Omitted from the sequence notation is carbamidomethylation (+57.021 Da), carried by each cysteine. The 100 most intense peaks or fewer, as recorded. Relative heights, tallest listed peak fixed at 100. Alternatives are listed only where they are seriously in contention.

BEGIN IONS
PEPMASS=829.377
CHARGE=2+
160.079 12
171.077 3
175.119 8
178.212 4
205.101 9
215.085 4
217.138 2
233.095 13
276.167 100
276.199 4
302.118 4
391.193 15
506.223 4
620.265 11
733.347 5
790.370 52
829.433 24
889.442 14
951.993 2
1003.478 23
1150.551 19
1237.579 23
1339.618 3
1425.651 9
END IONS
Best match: MTSTSFNVGLNDN(+0.98)TR (very high)
Chemical formula: C67H108N20O27S | Monoisotopic mass: 1656.7413 Da | Bonds covered: 12 of 14 | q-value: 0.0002 | Protein's organism: Trichoplusia ni | Neutral mass: 1656.739 Da
Peaks accounted for:
175.119	y1+
205.101	a2+
215.085	b2-H2O+
233.095	b2+
276.167	y2+
302.118	b3-H2O+
391.193	y3+
506.223	y4+
620.265	y5+
733.347	y6+
790.370	y7+
889.442	y8+
1003.478	y9+
1150.551	y10+
1237.579	y11+
1425.651	y13+

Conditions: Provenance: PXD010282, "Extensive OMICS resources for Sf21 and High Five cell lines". Species in the dataset: Spodoptera frugiperda and Trichoplusia ni. Sample conditions: strain: High Five; material: cells; extract: tryptic peptides, high pH reversed-phase prefractionated; method: MaxQuant Andromeda peak list, HCD FTMS. Proteolysis was carried out with trypsin. Note that fragments of known charge are reported as if singly charged.